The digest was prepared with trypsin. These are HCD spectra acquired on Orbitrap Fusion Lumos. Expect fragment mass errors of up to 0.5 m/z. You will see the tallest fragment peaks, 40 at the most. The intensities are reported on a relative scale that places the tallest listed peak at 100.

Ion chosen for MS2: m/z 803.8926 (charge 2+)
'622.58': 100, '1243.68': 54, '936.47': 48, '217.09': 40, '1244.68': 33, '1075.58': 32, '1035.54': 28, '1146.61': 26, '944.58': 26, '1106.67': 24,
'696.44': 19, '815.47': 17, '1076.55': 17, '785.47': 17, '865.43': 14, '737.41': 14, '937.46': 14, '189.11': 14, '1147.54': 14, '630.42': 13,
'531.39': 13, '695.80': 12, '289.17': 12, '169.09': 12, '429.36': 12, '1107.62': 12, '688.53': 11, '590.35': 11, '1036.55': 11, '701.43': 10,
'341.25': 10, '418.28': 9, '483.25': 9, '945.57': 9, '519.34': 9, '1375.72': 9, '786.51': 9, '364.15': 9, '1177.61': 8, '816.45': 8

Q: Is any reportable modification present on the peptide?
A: The answer is no.

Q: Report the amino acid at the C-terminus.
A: K, that is, lysine.

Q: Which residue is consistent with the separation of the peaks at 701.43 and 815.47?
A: The two peaks differ by 114.04; this matches asparagine (N), residue mass 114.04.

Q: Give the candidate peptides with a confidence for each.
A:
1) SEFPAMENAVLEAAK (0.99)

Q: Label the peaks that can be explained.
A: 622.58: y12++; 1243.68: y12; 217.09: b2; 1244.68: y12 isotope; 1075.58: y10; 1146.61: y11; 944.58: y9; 815.47: y8; 189.11: a2; 1147.54: y11 isotope; 630.42: y6; 531.39: y5; 695.80: y13++; 289.17: y3; 701.43: y7; 418.28: y4; 945.57: y9 isotope; 364.15: b3; 816.45: y8 isotope

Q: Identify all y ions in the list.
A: y3, y4, y5, y6, y7, y8, y9, y10, y11, y12 and y13.

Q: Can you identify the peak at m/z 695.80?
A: The ion observed at m/z 695.80 is y13++. It represents the last 13 residues (FPAMENAVLEAAK), charge 2+.